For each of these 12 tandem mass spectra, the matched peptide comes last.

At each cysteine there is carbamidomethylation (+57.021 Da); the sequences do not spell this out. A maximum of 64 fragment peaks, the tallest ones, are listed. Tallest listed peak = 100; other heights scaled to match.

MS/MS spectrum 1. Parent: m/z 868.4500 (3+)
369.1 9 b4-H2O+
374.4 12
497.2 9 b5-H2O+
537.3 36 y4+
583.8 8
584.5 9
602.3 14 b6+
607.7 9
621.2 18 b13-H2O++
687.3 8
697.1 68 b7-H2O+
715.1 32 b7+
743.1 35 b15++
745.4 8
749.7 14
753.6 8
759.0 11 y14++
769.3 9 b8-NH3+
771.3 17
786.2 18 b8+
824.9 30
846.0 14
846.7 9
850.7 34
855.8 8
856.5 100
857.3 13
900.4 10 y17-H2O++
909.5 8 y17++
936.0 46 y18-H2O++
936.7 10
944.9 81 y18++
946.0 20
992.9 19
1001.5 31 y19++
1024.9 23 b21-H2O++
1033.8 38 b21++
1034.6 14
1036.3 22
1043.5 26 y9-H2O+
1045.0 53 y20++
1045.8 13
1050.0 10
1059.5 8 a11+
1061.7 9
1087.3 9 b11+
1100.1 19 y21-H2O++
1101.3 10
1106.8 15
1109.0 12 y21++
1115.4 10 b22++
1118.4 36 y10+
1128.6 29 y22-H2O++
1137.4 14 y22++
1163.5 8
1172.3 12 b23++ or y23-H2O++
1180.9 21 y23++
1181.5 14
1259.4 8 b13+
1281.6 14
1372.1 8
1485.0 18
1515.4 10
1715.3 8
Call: [Acetyl]-AESGQSIASDVTALIGNTPLVYLNK (0.99)

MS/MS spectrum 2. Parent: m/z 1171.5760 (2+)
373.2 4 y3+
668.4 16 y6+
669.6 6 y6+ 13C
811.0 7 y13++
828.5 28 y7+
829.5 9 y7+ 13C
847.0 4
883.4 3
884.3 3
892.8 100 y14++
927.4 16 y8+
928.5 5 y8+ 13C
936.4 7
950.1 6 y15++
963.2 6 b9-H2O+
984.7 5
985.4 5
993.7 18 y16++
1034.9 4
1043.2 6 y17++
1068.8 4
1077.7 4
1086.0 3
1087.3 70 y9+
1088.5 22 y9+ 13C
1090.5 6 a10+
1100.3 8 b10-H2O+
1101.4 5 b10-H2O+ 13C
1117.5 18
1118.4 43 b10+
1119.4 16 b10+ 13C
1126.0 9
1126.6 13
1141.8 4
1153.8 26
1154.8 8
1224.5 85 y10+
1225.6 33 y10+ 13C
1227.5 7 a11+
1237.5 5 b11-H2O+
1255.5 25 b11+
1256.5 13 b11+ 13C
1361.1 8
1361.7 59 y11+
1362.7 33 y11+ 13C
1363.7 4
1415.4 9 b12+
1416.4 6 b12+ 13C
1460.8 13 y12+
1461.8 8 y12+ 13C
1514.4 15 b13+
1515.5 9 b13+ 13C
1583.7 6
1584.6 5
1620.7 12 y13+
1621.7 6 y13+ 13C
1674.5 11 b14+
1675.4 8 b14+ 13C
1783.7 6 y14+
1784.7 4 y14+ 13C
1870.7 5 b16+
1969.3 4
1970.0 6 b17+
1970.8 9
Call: LGSVSDYCVHHCVCPVVVVR (0.99)

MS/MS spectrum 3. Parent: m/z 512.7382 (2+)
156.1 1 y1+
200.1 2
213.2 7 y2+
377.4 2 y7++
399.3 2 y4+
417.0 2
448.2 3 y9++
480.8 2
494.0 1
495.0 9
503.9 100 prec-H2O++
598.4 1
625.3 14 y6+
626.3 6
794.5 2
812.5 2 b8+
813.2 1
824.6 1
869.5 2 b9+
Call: EAAKPEGEGH (0.99)

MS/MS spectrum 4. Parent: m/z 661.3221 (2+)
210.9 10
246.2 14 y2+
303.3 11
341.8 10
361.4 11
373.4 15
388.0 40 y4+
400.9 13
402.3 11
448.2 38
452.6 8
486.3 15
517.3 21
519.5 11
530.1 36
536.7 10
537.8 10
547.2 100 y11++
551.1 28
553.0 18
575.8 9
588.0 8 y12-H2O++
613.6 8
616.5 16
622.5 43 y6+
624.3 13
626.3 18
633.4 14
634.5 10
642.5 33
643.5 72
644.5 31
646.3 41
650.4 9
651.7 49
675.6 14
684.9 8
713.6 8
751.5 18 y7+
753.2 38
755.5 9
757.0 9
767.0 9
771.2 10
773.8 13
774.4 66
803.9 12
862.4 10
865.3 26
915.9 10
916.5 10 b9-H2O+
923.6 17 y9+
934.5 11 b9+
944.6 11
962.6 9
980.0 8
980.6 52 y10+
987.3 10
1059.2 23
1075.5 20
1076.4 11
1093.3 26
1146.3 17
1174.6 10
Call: EVLGGDEAYAAAR (0.99)

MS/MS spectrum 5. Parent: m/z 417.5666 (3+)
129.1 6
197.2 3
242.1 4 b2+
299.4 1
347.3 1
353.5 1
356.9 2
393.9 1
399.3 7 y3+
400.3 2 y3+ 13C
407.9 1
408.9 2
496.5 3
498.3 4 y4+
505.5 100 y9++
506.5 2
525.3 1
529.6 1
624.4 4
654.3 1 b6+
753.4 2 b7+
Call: LKPAEDVVSHR (0.99)

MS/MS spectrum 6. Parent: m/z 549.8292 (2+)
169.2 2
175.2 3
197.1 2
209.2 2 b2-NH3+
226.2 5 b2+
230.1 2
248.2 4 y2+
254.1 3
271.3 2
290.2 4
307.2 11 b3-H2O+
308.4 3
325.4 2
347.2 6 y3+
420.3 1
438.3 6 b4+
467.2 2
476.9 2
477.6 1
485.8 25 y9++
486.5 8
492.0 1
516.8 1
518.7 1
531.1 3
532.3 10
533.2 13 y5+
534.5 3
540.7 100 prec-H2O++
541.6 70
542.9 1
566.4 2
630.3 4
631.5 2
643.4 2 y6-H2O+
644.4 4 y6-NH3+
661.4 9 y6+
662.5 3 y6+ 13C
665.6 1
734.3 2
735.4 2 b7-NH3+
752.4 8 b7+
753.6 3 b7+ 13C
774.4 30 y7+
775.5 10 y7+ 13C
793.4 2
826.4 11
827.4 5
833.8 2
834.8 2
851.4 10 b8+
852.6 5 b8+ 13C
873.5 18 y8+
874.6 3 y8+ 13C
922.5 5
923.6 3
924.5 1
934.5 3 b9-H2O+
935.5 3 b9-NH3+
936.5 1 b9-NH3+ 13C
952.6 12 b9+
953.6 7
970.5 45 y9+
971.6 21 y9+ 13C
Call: KPVLQGEVTK (0.99)

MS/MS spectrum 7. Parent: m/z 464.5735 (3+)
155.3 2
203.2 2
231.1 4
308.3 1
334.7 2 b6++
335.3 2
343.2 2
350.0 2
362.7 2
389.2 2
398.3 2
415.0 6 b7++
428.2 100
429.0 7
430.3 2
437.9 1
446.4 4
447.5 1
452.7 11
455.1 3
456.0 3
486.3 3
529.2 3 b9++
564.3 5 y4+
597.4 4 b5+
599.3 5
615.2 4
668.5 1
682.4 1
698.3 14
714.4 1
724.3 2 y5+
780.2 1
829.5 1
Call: RIVVEACTQCR (0.90)

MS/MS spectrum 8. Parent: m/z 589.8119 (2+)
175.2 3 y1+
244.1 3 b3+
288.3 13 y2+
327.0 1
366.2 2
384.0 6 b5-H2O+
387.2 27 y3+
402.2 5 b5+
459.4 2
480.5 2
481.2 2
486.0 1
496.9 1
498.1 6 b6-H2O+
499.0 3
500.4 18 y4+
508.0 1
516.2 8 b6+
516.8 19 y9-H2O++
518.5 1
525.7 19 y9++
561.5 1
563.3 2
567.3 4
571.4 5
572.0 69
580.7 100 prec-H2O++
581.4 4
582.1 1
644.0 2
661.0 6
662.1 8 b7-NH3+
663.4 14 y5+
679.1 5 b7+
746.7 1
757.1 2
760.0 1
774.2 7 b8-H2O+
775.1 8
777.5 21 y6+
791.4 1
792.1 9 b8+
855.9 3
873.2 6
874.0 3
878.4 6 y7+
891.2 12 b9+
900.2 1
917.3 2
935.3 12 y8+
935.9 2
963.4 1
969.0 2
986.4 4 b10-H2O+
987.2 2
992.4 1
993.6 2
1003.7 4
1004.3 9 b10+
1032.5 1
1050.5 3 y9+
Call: GADGTNYIVLR (0.99)

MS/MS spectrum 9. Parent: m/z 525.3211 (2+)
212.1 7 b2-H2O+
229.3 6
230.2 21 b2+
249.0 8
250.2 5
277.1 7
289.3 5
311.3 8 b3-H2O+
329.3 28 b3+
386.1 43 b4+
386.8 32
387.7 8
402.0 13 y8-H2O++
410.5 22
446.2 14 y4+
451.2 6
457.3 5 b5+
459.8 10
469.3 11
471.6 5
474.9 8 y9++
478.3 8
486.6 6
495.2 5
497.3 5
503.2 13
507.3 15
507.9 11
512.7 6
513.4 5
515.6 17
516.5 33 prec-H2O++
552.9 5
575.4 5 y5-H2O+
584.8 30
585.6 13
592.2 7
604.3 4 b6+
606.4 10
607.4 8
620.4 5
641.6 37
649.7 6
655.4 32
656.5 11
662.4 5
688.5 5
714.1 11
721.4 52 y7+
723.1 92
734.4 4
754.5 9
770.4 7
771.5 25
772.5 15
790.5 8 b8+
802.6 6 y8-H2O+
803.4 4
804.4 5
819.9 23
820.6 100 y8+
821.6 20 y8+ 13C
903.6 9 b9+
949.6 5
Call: TKVGAFSVLK (0.99)

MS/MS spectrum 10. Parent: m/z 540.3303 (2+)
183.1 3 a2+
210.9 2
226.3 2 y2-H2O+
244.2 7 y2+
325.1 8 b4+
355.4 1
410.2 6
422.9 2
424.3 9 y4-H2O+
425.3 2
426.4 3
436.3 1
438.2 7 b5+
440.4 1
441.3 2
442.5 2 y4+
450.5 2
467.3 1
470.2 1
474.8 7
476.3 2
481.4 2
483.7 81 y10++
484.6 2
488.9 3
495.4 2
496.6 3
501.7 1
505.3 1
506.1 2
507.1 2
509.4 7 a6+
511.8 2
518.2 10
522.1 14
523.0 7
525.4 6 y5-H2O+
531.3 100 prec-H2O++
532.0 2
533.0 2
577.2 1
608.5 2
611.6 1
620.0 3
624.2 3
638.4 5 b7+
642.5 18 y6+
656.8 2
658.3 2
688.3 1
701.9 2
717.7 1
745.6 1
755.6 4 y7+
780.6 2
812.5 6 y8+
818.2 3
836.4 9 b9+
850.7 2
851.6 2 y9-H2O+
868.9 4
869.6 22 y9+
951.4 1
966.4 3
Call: LPGGLVTPTPK (0.99)

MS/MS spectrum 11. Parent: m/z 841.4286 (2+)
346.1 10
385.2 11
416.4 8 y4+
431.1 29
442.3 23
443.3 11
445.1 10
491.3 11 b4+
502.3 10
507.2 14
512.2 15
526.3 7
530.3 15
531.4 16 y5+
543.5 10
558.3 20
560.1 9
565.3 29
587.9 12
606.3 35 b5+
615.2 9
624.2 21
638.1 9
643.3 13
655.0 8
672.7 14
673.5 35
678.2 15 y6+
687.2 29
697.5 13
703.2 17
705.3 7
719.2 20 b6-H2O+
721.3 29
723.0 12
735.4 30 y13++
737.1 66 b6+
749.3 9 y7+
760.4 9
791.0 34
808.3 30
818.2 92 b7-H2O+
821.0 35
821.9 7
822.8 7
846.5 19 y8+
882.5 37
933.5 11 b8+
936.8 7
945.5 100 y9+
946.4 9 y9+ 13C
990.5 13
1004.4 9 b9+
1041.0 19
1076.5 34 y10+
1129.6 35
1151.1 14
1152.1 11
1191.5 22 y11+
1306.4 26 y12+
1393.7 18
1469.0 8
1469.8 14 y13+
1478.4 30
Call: VLYDDMVPAFDVLGK (0.99)

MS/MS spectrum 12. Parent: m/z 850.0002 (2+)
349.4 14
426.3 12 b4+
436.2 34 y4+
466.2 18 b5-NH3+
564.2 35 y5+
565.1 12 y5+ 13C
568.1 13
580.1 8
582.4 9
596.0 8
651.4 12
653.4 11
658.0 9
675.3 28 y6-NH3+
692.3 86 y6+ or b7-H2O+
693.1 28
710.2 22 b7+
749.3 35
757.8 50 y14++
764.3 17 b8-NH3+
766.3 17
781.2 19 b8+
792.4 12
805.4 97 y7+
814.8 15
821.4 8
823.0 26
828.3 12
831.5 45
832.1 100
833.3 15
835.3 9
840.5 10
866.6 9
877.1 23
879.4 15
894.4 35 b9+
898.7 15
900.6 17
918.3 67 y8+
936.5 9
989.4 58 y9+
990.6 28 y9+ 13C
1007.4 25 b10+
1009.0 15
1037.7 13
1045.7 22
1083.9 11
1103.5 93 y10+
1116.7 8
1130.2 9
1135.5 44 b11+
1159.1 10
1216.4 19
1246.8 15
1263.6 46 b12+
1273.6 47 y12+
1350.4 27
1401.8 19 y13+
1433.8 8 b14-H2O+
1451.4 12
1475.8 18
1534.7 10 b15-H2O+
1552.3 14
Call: LALQGLNALLQQSTTK (0.99)

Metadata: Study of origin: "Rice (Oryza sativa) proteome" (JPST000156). The analysed material came from Oryza sativa. Shotgun proteogenomics of undifferentiated cultured rice cells to build a proteome database that maps peptides to the rice genome and finds novel gene features. Tryptic digests were analysed unfractionated or after strong cation exchange or isoelectric focusing fractionation. The digesting enzyme was trypsin. Instrument = LTQ Orbitrap. Fragments were measured at unit resolution, so match them within 0.5 m/z.